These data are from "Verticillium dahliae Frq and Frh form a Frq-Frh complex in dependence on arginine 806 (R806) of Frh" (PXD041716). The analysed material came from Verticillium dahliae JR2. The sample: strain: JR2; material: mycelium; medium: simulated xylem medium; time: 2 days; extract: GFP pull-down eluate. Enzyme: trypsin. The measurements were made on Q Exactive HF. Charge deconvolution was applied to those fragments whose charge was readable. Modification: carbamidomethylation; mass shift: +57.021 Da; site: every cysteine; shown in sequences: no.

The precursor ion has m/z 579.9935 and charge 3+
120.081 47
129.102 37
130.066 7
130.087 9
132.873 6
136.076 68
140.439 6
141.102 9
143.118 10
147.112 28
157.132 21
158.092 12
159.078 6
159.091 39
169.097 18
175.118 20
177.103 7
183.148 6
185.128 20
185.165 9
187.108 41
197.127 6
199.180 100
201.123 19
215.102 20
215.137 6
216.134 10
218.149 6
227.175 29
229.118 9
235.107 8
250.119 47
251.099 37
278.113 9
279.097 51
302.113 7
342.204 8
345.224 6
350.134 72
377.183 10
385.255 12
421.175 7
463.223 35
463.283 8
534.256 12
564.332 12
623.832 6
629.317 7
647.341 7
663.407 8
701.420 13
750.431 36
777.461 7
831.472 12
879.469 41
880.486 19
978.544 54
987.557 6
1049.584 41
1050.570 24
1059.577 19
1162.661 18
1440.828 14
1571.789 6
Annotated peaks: y1-H2O at 129.102 | y1-NH3 at 130.087 | imm Y at 136.076 | y1 at 147.112 | a2 at 199.180 | b2 at 227.175 | b3 at 342.204 | internal DYA at 350.134 | y4 at 463.283 | y5 at 564.332 | y6 at 663.407 | y7 at 750.431 | y8 at 879.469 | y9 at 978.544 | y10 at 1049.584 | y11 at 1162.661
First choice: LLDYALAVESVTTSKK, 99%
Modifications: none
Precursor mass error: +1.5 ppm
Matched intensity: 44%
Cleavages seen: 11 of 15
Protein match: ATP citrate synthase (BJF96_g365, A0A2J8D2Y1)